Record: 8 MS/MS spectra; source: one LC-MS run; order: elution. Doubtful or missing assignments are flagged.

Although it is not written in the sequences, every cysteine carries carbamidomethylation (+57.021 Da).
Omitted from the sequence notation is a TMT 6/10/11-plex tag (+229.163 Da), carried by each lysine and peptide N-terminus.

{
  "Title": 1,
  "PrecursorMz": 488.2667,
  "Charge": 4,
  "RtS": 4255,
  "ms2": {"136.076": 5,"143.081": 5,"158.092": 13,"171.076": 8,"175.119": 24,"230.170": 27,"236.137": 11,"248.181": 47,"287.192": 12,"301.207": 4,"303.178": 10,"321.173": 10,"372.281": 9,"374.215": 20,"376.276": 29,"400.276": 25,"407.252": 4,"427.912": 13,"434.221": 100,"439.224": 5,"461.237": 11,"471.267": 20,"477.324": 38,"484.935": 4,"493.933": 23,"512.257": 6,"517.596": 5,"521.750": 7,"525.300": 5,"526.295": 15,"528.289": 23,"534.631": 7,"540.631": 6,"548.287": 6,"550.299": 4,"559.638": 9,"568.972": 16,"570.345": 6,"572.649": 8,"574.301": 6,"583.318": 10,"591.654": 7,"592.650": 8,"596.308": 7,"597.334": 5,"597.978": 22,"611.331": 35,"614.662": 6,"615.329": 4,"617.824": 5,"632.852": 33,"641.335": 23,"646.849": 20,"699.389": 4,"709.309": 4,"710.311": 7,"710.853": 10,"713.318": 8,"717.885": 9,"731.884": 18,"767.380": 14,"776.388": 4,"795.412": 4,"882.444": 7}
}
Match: GLP[Oxidation]GERGRP[Oxidation]GAP[Oxidation]GPAGAR (75%)
Peak annotations:
143.081,internal-P[Oxidation]G-28
158.092,y1-17
171.076,internal-P[Oxidation]G
175.119,y1
230.170,tag ion
236.137,y5^2+
287.192,b1
303.178,y3
321.173,y7^2+
372.281,a2
374.215,y4
400.276,b2
471.267,y5
493.933,b13^3+
517.596,y16^3+
526.295,b8-17^2+
528.289,y6
548.287,y12^2+
568.972,b16^3+
570.345,b4
592.650,b17^3+
611.331,b10-17^2+
617.824,y13-17^2+
641.335,y7
646.849,b11-17^2+
699.389,b5
710.853,y15-17^2+
731.884,b13-17^2+
767.380,y16-17^2+
882.444,y10

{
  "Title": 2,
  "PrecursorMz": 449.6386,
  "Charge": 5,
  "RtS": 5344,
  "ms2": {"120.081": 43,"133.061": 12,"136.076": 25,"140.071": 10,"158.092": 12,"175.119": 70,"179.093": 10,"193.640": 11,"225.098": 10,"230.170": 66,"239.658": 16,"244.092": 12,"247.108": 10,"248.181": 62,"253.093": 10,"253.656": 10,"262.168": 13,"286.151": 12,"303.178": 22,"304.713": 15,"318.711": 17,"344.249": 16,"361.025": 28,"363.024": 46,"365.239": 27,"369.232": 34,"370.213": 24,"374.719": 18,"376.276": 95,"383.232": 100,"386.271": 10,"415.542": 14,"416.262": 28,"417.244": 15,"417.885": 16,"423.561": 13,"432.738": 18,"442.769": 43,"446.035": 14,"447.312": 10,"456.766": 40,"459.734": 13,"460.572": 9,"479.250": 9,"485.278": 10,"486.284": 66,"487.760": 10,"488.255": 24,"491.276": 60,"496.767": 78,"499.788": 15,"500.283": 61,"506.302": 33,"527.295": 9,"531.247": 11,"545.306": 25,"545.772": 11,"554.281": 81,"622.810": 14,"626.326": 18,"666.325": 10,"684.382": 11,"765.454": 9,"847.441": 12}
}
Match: RHLEFSHDQYRELQR isolated at M+1 (99%)
Peak annotations:
120.081,Imm-F
136.076,Imm-Y
158.092,y1-17
175.119,y1
193.640,b1^2+
225.098,internal-SH
230.170,tag ion
244.092,internal-DQ
253.093,internal-HD
253.656,b2-17^2+
262.168,b2^2+
286.151,y2-17
303.178,y2
318.711,b3^2+
374.719,b4-17^2+
383.232,b4^2+
386.271,b1
415.542,y9^3+
416.262,y3
417.885,b8^3+
432.738,y6^2+
446.035,p-17^5+
456.766,b5^2+
460.572,b9^3+
487.760,y7-18^2+
488.255,y7-17^2+
491.276,b6-18^2+
496.767,y7^2+
500.283,b6^2+
506.302,b2-17
527.295,y4-18
545.306,y4
545.772,y8-17^2+
554.281,y8^2+
622.810,y9^2+
626.326,b8^2+
666.325,y10^2+
684.382,y5-17
765.454,b4
847.441,y6-17

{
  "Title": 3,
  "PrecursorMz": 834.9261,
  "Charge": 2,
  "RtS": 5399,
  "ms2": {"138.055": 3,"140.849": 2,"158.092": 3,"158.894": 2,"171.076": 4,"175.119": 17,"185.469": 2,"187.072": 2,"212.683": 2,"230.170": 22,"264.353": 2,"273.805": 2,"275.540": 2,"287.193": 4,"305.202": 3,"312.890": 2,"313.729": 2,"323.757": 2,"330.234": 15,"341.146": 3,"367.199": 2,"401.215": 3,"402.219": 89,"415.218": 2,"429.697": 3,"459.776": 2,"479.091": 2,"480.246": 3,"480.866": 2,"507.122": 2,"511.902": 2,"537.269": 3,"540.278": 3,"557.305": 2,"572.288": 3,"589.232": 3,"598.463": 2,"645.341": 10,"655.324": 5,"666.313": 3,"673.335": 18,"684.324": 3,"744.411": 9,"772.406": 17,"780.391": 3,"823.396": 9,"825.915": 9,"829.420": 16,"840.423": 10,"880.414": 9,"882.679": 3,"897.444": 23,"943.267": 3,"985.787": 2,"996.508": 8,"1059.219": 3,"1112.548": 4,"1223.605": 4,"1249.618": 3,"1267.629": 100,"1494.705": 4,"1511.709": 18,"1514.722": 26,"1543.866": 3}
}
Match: GDP[Oxidation]GTVGP[Oxidation]P[Oxidation]GPVGER (75%)
Peak annotations:
158.092,y1-17
171.076,internal-P[Oxidation]G
175.119,y1
187.072,internal-GE
230.170,tag ion
287.193,b1
341.146,internal-GP[Oxidation]P[Oxidation]G
367.199,internal-P[Oxidation]GPV
402.219,b2
480.246,internal-P[Oxidation]P[Oxidation]GPV
537.269,internal-P[Oxidation]P[Oxidation]GPVG
540.278,y5-17
557.305,y5
572.288,b4
645.341,a5
655.324,b5-18
673.335,b5
744.411,a6
772.406,b6
823.396,y8-17
825.915,p-18^2+
829.420,b7
840.423,y8
880.414,y9-17
897.444,y9
996.508,y10
1112.548,b10
1249.618,y13-18
1267.629,y13

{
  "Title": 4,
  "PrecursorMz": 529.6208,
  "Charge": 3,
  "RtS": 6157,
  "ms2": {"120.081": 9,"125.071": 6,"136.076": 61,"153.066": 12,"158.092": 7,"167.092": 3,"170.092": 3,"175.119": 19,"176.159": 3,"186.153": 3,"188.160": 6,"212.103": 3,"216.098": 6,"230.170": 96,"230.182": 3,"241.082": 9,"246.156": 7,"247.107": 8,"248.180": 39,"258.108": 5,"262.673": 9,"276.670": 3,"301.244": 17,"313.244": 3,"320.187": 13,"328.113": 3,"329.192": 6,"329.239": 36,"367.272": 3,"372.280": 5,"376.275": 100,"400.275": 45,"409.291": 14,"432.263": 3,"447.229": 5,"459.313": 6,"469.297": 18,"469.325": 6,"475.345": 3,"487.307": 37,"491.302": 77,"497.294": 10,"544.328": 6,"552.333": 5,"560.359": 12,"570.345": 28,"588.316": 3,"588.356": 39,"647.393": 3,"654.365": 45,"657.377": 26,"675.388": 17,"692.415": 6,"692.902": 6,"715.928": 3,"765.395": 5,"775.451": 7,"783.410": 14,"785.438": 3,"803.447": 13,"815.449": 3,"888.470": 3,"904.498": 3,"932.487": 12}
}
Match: VASTSQEYDK isolated at M+1 (99%)
Peak annotations:
136.076,Imm-Y
216.098,internal-SQ
230.170,tag ion
246.156,y2^2+
258.108,internal-QE
301.244,a1
329.239,b1
372.280,a2
376.275,y1
400.275,b2
447.229,y5-18^2+
459.313,a3
469.297,b3-18
487.307,b3
491.302,y2
560.359,a4
570.345,b4-18
588.356,b4
647.393,a5
654.365,y3
657.377,b5-18
675.388,b5
765.395,y4-18
775.451,a6
783.410,y4
785.438,b6-18
803.447,b6
904.498,a7
932.487,b7

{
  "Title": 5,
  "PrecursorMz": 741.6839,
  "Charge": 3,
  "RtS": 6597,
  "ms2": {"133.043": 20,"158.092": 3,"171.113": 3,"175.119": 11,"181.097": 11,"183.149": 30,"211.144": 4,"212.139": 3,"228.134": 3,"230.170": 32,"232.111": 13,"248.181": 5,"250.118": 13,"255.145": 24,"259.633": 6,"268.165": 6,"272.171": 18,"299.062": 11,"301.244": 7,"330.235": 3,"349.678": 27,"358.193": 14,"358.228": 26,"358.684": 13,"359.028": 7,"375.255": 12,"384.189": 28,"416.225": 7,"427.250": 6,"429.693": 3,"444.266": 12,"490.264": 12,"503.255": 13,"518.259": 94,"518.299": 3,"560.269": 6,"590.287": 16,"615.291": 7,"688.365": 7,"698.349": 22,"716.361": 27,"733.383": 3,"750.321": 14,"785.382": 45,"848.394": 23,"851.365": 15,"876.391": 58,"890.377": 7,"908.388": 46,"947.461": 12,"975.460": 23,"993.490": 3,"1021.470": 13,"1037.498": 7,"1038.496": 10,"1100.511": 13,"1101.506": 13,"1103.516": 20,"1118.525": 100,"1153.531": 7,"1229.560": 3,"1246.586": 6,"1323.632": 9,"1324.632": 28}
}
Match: QCPTCVQPLGTCSSGSPR isolated at M+2 (99%)
Peak annotations:
133.043,Imm-C(cam)
158.092,y1-17
171.113,internal-LG
175.119,y1
183.149,internal-PL-28
211.144,internal-PL
228.134,internal-VQ
230.170,tag ion
255.145,y2-17
268.165,internal-PLG
272.171,y2
330.235,a1
358.228,b1
416.225,y4
490.264,a2
503.255,y5
518.259,b2
590.287,y6
688.365,a4
698.349,b4-18
716.361,b4
750.321,y7
848.394,a5
851.365,y8
876.391,b5
890.377,y9-18
908.388,y9
947.461,a6
975.460,b6
1021.470,y10
1100.511,y11-18
1101.506,y11-17
1103.516,b7
1118.525,y11
1229.560,y12-17
1246.586,y12

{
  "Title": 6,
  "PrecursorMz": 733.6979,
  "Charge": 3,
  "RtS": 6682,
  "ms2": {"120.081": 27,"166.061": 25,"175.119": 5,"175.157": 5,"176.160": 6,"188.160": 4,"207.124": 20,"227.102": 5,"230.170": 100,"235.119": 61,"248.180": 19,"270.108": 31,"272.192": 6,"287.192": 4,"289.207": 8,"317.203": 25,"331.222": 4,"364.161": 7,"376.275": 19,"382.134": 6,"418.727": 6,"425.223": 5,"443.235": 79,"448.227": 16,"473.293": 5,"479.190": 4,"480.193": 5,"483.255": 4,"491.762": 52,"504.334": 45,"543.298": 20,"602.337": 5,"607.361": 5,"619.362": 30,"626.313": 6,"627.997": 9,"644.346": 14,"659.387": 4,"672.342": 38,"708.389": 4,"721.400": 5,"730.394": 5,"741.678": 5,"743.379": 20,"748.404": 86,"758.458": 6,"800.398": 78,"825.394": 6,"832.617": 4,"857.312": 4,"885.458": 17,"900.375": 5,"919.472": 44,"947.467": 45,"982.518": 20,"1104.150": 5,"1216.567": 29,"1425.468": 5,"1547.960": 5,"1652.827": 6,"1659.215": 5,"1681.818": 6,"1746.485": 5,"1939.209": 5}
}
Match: SPEEAGFPGDPHEDKQ isolated at M+1 (99%)
Peak annotations:
120.081,Imm-F
207.124,internal-PH-28
227.102,internal-PE
230.170,tag ion
235.119,internal-PH
270.108,internal-PGD
289.207,a1
317.203,b1
364.161,internal-PHE
382.134,internal-HED
443.235,y5^2+
473.293,internal-DK
479.190,internal-DPHE
491.762,y6^2+
504.334,y2
543.298,b3
602.337,y3-17
619.362,y3
626.313,y9^2+
644.346,a4
672.342,b4
730.394,y4-18
743.379,b5
748.404,y4
800.398,b6
885.458,y5
919.472,a7
947.467,b7
982.518,y6
1216.567,b10

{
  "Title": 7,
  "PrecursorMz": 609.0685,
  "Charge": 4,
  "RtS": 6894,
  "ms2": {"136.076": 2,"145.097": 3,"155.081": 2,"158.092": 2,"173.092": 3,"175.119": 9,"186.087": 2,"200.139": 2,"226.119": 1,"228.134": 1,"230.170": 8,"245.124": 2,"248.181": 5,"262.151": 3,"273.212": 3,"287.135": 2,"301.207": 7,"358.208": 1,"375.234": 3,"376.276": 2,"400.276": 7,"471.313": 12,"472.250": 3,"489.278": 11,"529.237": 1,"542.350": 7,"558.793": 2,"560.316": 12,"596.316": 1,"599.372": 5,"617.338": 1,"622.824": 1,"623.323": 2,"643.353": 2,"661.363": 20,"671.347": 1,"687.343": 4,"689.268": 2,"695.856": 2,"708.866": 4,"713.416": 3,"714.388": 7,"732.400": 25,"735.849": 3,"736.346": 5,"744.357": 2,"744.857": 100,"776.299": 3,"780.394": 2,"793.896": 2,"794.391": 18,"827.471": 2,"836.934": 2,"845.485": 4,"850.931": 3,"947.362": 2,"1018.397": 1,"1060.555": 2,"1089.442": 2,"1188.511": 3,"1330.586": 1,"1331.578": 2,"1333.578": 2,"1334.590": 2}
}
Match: AVAAGNSCRQEDVIATANLSR isolated at M+1 (99%)
Peak annotations:
145.097,internal-AT-28
155.081,internal-AT-18
158.092,y1-17
173.092,internal-AT
175.119,y1
186.087,internal-AN
200.139,internal-NL-28
228.134,internal-NL
230.170,tag ion
245.124,y2-17
262.151,y2
273.212,a1
287.135,internal-TAN
301.207,b1
358.208,y3-17
375.234,y3
400.276,b2
471.313,b3
472.250,y4-17
489.278,y4
529.237,internal-RQED
542.350,b4
558.793,b9^2+
560.316,y5
599.372,b5
622.824,b10^2+
623.323,b10^2+ iso1
643.353,y6-18
661.363,y6
687.343,b11^2+
713.416,b6
714.388,y7-18
732.400,y7
735.849,b12-18^2+
736.346,b12-17^2+
744.857,b12^2+
794.391,b13^2+
827.471,y8-18
845.485,y8
850.931,b14^2+

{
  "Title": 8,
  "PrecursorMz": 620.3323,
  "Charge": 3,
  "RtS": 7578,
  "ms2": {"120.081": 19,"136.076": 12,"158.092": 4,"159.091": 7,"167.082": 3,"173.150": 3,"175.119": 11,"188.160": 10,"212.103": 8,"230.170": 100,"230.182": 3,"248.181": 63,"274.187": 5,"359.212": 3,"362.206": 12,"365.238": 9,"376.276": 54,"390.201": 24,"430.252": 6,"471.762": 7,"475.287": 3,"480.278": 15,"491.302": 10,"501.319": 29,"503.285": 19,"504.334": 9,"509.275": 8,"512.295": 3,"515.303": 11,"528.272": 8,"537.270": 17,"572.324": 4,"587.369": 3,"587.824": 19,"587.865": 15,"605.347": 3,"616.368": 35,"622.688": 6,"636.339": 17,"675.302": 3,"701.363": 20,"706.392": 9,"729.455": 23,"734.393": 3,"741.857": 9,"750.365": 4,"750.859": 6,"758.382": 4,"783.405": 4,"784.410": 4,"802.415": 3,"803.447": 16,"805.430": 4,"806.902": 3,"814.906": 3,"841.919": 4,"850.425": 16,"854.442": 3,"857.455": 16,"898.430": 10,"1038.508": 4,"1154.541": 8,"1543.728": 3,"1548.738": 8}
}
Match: CFVFDRPTNDK isolated at M+2 (99%)
Peak annotations:
120.081,Imm-F
230.170,tag ion
362.206,a1
376.276,y1
390.201,b1
471.762,y6-17^2+
480.278,y6^2+
491.302,y2
509.275,a2
537.270,b2
605.347,y3
636.339,b3
706.392,y4
734.393,y10^2+
783.405,b4
784.410,b4 iso1
803.447,y5
898.430,b5

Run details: The analysed material came from Homo sapiens. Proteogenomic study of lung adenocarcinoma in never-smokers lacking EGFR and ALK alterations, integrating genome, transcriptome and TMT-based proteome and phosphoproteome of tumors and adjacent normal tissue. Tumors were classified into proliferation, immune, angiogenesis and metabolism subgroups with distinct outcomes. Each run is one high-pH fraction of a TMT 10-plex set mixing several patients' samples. The sample: material: lung tissue; clinical group: never-smoker lung adenocarcinoma without EGFR or ALK alteration; extract: tryptic peptides, high-pH reversed-phase fraction, global proteome; fraction: 8. The proteins underwent trypsin digestion. Fragmentation: HCD; instrument: Q Exactive.